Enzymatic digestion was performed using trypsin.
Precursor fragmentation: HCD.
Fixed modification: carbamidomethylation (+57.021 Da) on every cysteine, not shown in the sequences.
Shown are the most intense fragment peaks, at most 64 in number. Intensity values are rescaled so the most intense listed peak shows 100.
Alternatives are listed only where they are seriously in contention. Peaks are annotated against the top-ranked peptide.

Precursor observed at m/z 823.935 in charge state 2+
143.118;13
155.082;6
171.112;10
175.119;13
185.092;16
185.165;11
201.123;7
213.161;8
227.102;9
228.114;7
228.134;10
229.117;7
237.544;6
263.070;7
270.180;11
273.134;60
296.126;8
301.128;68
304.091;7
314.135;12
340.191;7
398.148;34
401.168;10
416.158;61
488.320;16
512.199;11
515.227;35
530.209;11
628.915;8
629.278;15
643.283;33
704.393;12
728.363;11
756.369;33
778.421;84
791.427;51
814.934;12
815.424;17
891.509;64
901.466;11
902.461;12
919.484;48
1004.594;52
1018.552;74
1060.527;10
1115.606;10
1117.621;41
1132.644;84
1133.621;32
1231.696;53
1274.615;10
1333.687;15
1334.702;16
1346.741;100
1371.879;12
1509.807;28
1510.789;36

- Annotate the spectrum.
  143.12 IG-CO internal; 171.11 IG internal; 175.12 y(1)+; 185.17 VL-CO internal; 213.16 VL internal; 228.13 VQ internal; 273.13 a(2)+; 301.13 b(2)+; 398.15 b(3)-H2O+; 416.16 b(3)+; 515.23 b(4)+; 643.28 b(5)+; 728.36 b(13)-NH3++; 756.37 b(6)+; 778.42 y(7)+; 814.93 parent-H2O++; 815.42 parent-NH3++; 891.51 y(8)+; 1004.59 y(9)+; 1115.61 y(10)-NH3+; 1132.64 y(10)+; 1231.70 y(11)+; 1346.74 y(12)+; 1509.81 y(13)+

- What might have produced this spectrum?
  1. HYDVQLIGGYVLNR - confident

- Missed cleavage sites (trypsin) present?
  Zero missed sites.

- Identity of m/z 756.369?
  m/z: 756.369 | Ion: b(6)+ | Description: the first 6 residues (HYDVQL), charge 1+